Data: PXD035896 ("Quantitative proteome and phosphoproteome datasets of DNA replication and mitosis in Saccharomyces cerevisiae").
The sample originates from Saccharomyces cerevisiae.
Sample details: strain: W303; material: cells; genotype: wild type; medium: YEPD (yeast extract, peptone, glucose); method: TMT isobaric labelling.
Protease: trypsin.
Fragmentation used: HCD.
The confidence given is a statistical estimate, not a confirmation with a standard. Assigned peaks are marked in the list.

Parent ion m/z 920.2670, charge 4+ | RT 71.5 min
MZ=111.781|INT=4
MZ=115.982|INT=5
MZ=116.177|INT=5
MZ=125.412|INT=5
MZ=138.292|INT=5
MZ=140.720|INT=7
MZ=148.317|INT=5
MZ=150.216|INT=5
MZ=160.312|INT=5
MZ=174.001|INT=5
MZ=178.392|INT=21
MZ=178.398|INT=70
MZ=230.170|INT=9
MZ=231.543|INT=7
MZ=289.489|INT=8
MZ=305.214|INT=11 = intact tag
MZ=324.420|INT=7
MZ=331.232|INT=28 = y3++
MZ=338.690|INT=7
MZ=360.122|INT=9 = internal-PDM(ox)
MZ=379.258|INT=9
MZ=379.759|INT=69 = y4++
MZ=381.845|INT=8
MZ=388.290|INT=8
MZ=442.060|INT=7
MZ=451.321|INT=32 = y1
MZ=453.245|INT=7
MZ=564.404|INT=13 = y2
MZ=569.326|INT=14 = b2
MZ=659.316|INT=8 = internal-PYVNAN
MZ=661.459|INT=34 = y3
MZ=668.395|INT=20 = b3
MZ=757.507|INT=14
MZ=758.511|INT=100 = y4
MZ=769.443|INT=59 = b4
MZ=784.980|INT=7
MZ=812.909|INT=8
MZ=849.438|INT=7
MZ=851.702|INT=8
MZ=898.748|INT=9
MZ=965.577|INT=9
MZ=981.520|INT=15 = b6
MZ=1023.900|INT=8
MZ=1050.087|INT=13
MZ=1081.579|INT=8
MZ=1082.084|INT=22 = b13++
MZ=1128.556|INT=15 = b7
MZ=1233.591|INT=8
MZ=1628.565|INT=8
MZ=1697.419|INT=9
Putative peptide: (tmtpro)-TYVTPDM(ox)VNFELK(tmtpro)PYVNANVPPLK(tmtpro)
Certainty: 0.90
Formula: C152[13C]21H272N32[15N]6O46S
Share of listed intensity explained: 57%
Cleavages seen: 10 of 23
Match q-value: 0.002
Protein: Large ribosomal subunit protein mL41 (MRPL27, P36526)
Neutral mass: 3677.039 Da